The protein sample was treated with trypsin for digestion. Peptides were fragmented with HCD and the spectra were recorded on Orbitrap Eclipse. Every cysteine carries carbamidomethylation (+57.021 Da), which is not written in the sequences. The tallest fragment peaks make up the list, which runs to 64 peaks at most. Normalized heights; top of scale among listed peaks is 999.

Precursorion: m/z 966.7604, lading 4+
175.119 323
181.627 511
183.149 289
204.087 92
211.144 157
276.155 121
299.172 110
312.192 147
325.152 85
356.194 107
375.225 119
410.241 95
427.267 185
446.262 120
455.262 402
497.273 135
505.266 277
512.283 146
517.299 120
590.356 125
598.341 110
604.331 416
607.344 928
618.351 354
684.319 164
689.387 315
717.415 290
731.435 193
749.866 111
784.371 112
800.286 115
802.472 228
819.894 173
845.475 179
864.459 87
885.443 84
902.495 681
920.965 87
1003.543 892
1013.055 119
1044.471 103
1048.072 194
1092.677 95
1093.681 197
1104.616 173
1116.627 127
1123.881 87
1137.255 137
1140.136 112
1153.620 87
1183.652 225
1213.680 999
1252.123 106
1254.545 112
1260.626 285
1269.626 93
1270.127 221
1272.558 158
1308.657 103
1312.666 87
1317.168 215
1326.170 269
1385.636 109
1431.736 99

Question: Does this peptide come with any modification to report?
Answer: Negative.

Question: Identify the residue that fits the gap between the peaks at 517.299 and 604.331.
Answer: Gap 87.032: serine (S), residue mass 87.032.

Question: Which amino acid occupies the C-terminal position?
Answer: That is lysine (K).

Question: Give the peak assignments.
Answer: 276.155 y2 +EK; 375.225 y3 +V; 446.262 y4 +A; 517.299 y5 +A; 604.331 y6 +S; 717.415 y7 +L; 845.475 y8 +Q; 902.495 y9 +G; 1003.543 y10 +T; 1116.627 y11 +I; 1213.680 y12 +P; 607.344 y12^2; 1048.072 y21^2; 1104.616 y22^2 +I; 1140.136 y23^2 +A; 1183.652 y24^2 +S; 1137.255 y34^3; 299.172 b3 +GLQ; 356.194 b4 +G; 455.262 b5 +V; 512.283 b6 +G; 1272.558 b13; 1385.636 b14 +L; 1269.626 b26^2; 1326.170 b27^2 +L; 598.341 y12-18^2; 1254.545 b13-18; 1260.626 b26-18^2; 1317.168 b27-18^2; 427.267 a5; 183.149 int LP-28; 211.144 int LP; 312.192 int TLP; 497.273 int PITGQ; 1270.127 b26^2 13C

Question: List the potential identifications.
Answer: {"GLQGVGPGCTDETLLSAIASALHTSTLPITGQLSAAVEK": "99%"}